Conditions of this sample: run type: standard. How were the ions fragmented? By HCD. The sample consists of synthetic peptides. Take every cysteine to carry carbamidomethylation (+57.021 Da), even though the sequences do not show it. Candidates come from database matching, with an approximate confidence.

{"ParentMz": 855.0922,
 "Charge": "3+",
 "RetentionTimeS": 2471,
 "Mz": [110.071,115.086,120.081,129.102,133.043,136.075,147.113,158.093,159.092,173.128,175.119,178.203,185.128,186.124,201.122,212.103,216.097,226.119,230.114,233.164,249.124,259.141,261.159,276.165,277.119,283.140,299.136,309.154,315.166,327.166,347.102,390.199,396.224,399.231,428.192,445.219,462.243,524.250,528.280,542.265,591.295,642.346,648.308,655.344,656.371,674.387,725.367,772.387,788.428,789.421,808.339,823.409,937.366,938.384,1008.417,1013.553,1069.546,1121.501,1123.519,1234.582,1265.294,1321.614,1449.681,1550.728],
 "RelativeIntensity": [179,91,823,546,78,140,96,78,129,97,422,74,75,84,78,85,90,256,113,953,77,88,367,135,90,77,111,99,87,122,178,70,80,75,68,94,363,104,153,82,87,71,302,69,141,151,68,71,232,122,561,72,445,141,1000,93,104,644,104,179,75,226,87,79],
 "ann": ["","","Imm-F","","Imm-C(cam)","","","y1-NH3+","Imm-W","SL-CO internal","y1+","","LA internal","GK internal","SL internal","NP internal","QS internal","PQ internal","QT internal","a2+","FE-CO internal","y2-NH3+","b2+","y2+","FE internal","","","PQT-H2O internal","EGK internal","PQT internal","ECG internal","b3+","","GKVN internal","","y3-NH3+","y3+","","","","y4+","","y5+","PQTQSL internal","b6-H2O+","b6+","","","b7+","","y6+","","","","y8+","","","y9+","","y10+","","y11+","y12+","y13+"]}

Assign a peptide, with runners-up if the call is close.
1. LFEGKVNPQTQSLLAECGEWTR (confidence 0.99)

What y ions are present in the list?
y1, y2, y3, y4, y5, y6, y8, y9, y10, y11, y12 and y13.

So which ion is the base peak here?
The peak at m/z 1008.417 is y8+: the last 8 residues (AECGEWTR), charge 1+.